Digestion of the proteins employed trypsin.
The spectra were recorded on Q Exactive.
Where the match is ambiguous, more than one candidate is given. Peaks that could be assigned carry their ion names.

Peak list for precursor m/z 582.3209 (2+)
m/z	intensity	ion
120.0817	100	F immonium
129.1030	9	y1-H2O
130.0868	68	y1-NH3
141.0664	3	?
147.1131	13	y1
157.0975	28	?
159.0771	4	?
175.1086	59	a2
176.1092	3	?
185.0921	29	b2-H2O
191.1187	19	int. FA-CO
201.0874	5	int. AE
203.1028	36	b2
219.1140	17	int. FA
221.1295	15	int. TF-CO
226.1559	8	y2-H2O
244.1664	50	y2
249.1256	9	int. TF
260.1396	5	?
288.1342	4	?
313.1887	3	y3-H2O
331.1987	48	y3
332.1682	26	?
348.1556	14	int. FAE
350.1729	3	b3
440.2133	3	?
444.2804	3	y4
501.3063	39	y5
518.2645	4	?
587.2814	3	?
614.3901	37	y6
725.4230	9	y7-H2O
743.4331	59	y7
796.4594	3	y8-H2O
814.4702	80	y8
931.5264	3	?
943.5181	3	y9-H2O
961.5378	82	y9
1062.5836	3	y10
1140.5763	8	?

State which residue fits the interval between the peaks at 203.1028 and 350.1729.
The observed gap, 147.0701, agrees with the residue mass of phenylalanine (F), 147.0684.

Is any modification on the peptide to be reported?
No modification to report.

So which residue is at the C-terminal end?
The residue is lysine (K).

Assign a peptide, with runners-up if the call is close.
TTFAELGLSPK
Match confidence: very high
Not ruled out: none found

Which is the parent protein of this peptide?
DEAD-box ATP-dependent RNA helicase RhpA (BruAb1_0947, Q57DH3), residues 2 to 12.

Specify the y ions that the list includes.
y1, y2, y3, y4, y5, y6, y7, y8, y9 and y10.